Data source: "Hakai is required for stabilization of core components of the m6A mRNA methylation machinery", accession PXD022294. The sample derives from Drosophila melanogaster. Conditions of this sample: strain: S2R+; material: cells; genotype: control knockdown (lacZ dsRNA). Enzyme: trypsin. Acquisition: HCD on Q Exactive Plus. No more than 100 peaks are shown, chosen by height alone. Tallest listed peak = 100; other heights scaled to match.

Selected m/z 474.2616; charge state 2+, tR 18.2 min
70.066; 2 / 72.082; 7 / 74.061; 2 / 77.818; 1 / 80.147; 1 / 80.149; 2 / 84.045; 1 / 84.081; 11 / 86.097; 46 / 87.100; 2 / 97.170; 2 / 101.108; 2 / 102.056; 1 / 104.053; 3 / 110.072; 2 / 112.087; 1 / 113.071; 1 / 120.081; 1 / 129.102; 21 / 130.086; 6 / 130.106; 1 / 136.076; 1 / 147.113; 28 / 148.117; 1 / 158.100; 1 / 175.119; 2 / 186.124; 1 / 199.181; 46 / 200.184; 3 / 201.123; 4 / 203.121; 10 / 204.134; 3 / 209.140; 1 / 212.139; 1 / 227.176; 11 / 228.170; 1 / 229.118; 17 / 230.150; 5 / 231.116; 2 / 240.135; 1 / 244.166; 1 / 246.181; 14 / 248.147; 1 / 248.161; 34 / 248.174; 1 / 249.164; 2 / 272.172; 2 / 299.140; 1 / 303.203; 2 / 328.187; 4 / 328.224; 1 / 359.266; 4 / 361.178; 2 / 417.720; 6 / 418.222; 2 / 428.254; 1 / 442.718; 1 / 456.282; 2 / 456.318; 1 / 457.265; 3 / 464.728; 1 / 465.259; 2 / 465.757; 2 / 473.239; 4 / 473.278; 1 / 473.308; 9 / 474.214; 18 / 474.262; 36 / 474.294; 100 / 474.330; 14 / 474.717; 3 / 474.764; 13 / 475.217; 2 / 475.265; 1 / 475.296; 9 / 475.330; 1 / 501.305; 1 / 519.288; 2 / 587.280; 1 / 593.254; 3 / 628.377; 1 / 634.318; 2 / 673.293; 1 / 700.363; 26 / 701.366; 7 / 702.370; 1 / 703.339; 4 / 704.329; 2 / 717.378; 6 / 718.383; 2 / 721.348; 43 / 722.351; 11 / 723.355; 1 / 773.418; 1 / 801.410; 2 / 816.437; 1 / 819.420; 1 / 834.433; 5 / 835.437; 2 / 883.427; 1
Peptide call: LISDRDTK
Est. probability: 0.99
Other candidates: nothing close
Chemical formula: C39H70N12O15 | Share of listed intensity explained: 56% | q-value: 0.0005 | Source protein: Protein mini spindles (msps, Q9VEZ3) | Position in protein: 1887-1894 | Protein's organism: Drosophila melanogaster | Neutral mass: 946.509 Da | Stretches of unproven order: R5-D6
Explained peaks: [(199.181, "a2"), (86.097, "L/I immonium"), (721.348, "y6"), (474.262, "p++"), (248.161, "y2"), (147.113, "y1"), (700.363, "b6"), (129.102, "y1-H2O"), (227.176, "b2"), (722.351, "y6 isotope"), (84.081, "K-NH3 immonium"), (701.366, "b6 isotope"), (417.720, "y7++"), (130.086, "y1-NH3"), (230.150, "y2-H2O"), (834.433, "y7"), (703.339, "y6-H2O"), (201.123, "internal IS"), (200.184, "a2 isotope"), (101.108, "K immonium"), (519.288, "y4"), (465.259, "p-H2O++"), (87.100, "L/I immonium isotope"), (801.410, "b7"), (835.437, "y7 isotope"), (361.178, "y6++"), (74.061, "T immonium"), (249.164, "y2 isotope"), (418.222, "y7++ isotope"), (634.318, "y5"), (465.757, "p-H2O++ isotope"), (148.117, "y1 isotope"), (702.370, "b6 2nd isotope"), (112.087, "R-NH3 immonium"), (773.418, "a7"), (130.106, "y1-H2O isotope"), (723.355, "y6 2nd isotope")]